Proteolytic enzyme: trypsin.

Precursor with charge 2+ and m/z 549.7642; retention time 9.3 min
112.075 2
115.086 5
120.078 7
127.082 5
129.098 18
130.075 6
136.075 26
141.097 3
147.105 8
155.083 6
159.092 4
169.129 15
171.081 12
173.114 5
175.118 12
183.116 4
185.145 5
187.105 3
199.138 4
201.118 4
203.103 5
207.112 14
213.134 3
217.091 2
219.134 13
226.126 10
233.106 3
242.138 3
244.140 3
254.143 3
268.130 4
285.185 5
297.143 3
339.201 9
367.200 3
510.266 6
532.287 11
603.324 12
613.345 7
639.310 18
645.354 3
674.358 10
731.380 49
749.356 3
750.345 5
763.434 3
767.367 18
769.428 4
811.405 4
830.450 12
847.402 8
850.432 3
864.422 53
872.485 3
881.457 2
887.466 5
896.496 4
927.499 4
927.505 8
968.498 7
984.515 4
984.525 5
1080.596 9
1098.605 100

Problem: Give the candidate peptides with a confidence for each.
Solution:
1) AYPQETFSR: very high, 99%

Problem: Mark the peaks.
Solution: 120.078: Imm-F | 136.075: Imm-Y | 175.118: y1 | 207.112: a2 | 244.140: y2-H2O | 510.266: y4 | 639.310: y5 | 749.356: y6-H2O | 750.345: y6-NH3 | 767.367: y6 | 847.402: y7-NH3 | 864.422: y7

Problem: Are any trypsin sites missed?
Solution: No missed cleavages.